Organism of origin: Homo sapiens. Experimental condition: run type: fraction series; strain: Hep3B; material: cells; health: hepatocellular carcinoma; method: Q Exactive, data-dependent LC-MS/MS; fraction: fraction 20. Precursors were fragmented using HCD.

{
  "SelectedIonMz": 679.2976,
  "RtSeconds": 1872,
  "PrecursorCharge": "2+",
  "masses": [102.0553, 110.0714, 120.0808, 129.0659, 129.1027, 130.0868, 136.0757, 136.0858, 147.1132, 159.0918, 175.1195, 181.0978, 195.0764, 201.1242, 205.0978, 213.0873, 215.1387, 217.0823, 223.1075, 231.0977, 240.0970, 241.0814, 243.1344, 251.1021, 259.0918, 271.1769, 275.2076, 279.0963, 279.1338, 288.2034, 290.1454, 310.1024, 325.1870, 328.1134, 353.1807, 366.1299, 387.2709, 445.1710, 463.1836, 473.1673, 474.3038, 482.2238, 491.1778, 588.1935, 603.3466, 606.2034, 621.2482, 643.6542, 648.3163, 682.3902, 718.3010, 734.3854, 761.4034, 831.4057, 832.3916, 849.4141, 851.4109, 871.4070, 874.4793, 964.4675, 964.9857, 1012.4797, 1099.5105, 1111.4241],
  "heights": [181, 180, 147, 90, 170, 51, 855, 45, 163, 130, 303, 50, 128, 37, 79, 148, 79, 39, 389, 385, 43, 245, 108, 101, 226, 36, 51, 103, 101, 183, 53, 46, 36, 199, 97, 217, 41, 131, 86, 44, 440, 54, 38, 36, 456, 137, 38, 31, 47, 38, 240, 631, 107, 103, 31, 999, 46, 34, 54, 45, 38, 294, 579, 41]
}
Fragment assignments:
| m/z | ion |
|---|---|
| 175.1195 | y1 |
| 288.2034 | y2 |
| 387.2709 | y3 |
| 474.3038 | y4 |
| 603.3466 | y5 |
| 734.3854 | y6 |
| 849.4141 | y7 |
| 1012.4797 | y8 |
| 1099.5105 | y9 |
| 259.0918 | b2 |
| 271.1769 | y2-NH3 |
| 831.4057 | y7-H2O |
| 832.3916 | y7-NH3 |
| 241.0814 | b2-H2O |
| 328.1134 | b3-H2O |
| 491.1778 | b4-H2O |
| 606.2034 | b5-H2O |
| 102.0553 | a1 |
| 231.0977 | a2 |
| 217.0823 | int ES |
| 223.1075 | int SY-CO |
| 251.1021 | int SY |
| 279.0963 | int YD |
| 366.1299 | int SYD |
| 136.0757 | immonium Y |
Proposed sequence: EESYDMESVLR [confident]
Modifications: none; Chemical formula: C56H88N14O23S; Theoretical neutral mass: 1356.5867 Da; Mass error: -4.5 ppm; Share of listed intensity explained: 70%; Protein's organism: Homo sapiens; Order taken from the database: none